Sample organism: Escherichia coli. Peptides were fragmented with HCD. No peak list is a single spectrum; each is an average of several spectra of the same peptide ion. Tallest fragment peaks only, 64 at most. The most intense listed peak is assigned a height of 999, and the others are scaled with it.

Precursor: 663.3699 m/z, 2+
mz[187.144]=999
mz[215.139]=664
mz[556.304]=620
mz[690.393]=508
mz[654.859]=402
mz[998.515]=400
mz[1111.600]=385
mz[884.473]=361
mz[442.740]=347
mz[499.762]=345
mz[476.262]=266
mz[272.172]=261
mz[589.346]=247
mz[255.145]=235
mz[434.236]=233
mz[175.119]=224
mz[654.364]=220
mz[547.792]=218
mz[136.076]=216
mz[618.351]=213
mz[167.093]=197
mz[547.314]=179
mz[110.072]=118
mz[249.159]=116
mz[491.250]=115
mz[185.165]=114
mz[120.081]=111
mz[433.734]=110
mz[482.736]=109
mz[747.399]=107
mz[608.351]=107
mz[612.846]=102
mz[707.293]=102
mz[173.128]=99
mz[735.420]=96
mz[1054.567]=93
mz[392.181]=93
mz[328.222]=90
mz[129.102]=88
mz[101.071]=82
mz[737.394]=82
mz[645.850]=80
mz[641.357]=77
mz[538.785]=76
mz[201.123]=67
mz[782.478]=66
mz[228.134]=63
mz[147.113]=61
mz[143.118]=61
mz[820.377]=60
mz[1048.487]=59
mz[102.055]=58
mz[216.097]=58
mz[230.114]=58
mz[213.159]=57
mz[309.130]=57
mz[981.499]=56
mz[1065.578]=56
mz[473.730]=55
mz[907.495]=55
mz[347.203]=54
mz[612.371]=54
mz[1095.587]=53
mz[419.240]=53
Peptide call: TILNHT(cam)LGFPR, 0.80; or TIINHT(cam)LGFPR, 0.15
Identified fragments, taking the likeliest candidate: 187.144 -> a2, 215.139 -> b2, 556.304 -> y9^2+, 654.859 -> precursor-17^2+, 998.515 -> y8, 1111.600 -> y9, 884.473 -> y7, 442.740 -> y7^2+, 499.762 -> y8^2+, 476.262 -> y4, 272.172 -> y2, 589.346 -> y5, 255.145 -> y2-17, 175.119 -> y1, 654.364 -> precursor-18^2+, 547.792 -> y9-17^2+, 110.072 -> imm(H), 491.250 -> y8-17^2+, 120.081 -> imm(F), 433.734 -> y7-18^2+, 612.846 -> y10^2+, 1054.567 -> b9, 328.222 -> b3, 737.394 -> b6, 228.134 -> int(LN), 907.495 -> b8, 419.240 -> y3